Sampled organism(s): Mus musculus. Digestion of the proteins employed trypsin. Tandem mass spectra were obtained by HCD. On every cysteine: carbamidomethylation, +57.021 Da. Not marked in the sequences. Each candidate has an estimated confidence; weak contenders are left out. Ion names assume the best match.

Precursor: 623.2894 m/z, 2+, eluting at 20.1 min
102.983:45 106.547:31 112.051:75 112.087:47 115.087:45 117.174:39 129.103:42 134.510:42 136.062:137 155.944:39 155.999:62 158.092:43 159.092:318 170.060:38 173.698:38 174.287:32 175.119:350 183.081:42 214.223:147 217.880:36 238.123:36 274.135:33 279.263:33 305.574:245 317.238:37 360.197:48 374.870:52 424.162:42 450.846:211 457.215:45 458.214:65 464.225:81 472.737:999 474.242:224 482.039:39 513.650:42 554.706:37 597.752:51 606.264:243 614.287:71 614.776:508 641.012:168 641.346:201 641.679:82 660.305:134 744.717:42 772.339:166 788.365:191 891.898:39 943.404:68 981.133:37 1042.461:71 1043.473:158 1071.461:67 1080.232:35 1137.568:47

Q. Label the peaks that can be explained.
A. {"175.119": "y1", "360.197": "y3", "474.242": "y4", "660.305": "y6", "788.365": "y7", "472.737": "y8++", "458.214": "b3", "772.339": "b6", "943.404": "b8", "1071.461": "b9", "158.092": "y1-NH3", "457.215": "y4-NH3", "464.225": "y8-NH3++", "1042.461": "y9-NH3", "614.287": "prec-H2O++", "614.776": "prec-NH3++", "112.087": "immonium R-NH3", "159.092": "immonium W"}

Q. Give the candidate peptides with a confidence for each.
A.
#1 WDRQGENGQR (confidence 99%)

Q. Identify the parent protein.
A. Fibronectin (Fn1, P11276), residues 2354 to 2363.

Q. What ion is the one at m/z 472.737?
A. m/z 472.737 is identified as y8++, representing the last 8 residues (RQGENGQR), charge 2+.